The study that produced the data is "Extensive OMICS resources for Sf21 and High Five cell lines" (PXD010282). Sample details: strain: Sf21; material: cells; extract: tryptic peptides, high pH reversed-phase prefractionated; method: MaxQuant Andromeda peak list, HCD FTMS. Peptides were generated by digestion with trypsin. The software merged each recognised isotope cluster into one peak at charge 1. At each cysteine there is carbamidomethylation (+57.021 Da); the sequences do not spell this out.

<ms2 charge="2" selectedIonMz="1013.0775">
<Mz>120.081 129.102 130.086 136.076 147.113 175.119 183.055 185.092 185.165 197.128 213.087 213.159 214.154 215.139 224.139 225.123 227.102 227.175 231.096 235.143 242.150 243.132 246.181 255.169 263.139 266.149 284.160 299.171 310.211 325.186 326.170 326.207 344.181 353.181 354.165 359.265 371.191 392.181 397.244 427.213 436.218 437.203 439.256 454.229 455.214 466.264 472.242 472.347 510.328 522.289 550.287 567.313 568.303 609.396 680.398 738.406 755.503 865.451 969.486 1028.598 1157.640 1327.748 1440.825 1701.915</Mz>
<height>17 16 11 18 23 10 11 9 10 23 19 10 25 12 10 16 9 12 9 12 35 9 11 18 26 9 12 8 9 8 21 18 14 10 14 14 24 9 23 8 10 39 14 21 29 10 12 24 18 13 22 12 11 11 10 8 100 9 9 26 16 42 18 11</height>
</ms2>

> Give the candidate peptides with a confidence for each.
QLETLLGLEGTDPSVLLVK (99%)

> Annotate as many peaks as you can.
y_1-H2O (129.102) | y_1-NH3 (130.086) | y_1 (147.113) | int PS (185.092) | int VL-CO (185.165) | int TL-H2O (197.128) | int DP (213.087) | int VL (213.159) | a_2 (214.154) | int TL (215.139) | b_2-H2O (224.139) | b_2-NH3 (225.123) | int LL (227.175) | int ET (231.096) | b_2 (242.150) | int LE (243.132) | y_2 (246.181) | int PSV-H2O (266.149) | int PSV (284.160) | int LET-H2O (326.170) | int LET (344.181) | b_3-H2O (353.181) | b_3-NH3 (354.165) | y_3 (359.265) | b_3 (371.191) | int PSVL (397.244) | b_4-H2O (454.229) | b_4-NH3 (455.214) | b_4 (472.242) | y_4 (472.347) | int PSVLL (510.328) | b_5-H2O (567.313) | b_5-NH3 (568.303) | int PSVLLV (609.396) | b_6-H2O (680.398) | b_7-NH3 (738.406) | y_7 (755.503) | y_10 (1028.598) | y_11 (1157.640) | y_13 (1327.748) | y_14 (1440.825)

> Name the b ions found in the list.
b2, b3 and b4.